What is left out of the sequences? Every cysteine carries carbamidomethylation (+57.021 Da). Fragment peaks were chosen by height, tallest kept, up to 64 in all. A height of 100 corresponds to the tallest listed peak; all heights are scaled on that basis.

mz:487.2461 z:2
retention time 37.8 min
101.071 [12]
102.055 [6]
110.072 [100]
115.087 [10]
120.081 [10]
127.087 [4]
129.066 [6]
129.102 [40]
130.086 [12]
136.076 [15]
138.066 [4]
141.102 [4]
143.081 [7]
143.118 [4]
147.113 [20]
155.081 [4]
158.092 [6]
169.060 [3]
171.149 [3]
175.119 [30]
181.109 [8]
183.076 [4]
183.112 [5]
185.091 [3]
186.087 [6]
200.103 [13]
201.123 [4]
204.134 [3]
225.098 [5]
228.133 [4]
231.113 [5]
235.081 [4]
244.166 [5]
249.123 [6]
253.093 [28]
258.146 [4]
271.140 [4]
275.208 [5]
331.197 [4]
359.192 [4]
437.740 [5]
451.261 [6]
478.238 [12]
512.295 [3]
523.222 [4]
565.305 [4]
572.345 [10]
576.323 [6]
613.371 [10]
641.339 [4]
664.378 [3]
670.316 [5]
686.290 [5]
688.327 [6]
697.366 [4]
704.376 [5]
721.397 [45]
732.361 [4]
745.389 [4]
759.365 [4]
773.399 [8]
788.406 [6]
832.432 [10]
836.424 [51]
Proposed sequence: HDGVNYIR 99%
Modifications: none
Chemical formula: C42H64N14O13
Error: -0.1 ppm
Cleavages seen: 7 of 7
Protein match: Junctional adhesion molecule C (Jam3, Q9D8B7)
Protein positions: 288-295
Organism: Mus musculus
Precursor neutral mass: 972.478 Da
Explained peaks: 110.072 = imm. H, 136.076 = imm. Y, 158.092 = y1-NH3, 175.119 = y1, 225.098 = a2, 235.081 = b2-H2O, 253.093 = b2, 451.261 = y3, 478.238 = prec-H2O++, 523.222 = b5, 565.305 = y4, 664.378 = y5, 686.290 = b6, 704.376 = y6-NH3, 721.397 = y6, 836.424 = y7
Probable co-eluting peptide: AAGAQIQGMK, 2+, precursor 487.76. Ions: 143.081 = b2, 147.113 = y1, 200.103 = b3, 271.140 = b4, 697.366 = b8, 832.432 = y8

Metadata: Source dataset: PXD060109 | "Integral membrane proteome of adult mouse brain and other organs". Sample origin: Mus musculus. Sample details: genotype: wild type; material: bladder; extract: integral membrane fraction (carbonate-extracted); time: adult. Peptides were generated by digestion with trypsin.